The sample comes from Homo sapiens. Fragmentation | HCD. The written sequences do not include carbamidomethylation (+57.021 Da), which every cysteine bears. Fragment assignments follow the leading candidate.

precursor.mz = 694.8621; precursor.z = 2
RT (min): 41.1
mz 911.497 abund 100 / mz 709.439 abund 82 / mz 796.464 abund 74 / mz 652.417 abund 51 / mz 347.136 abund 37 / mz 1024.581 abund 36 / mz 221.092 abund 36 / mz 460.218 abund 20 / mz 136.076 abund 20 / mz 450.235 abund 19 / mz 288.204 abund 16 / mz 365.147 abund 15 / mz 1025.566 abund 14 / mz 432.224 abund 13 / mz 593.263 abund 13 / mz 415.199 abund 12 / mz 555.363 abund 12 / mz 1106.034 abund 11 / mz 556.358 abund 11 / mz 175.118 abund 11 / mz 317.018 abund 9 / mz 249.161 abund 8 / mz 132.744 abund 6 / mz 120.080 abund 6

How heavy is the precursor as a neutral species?
1387.710 Da; that is (m/z − 1.00728) times 2.

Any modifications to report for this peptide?
Negative.

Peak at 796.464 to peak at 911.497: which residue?
The residue matching the gap of 115.033 is aspartate (D), residue mass 115.027.

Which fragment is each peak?
175.118 is y1, 288.204 is y2, 555.363 is y5, 652.417 is y6, 709.439 is y7, 796.464 is y8, 911.497 is y9, 1024.581 is y10, 221.092 is b2, 365.147 is b4, 593.263 is b6, 347.136 is b4-H2O, 460.218 is b5-H2O, 136.076 is imm Y

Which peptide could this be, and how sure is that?
YGGSIDSGPPGLLR
Posterior probability: 0.99

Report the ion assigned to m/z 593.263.
m/z 593.263 represents b6, namely the first 6 residues (YGGSID), charge 1+.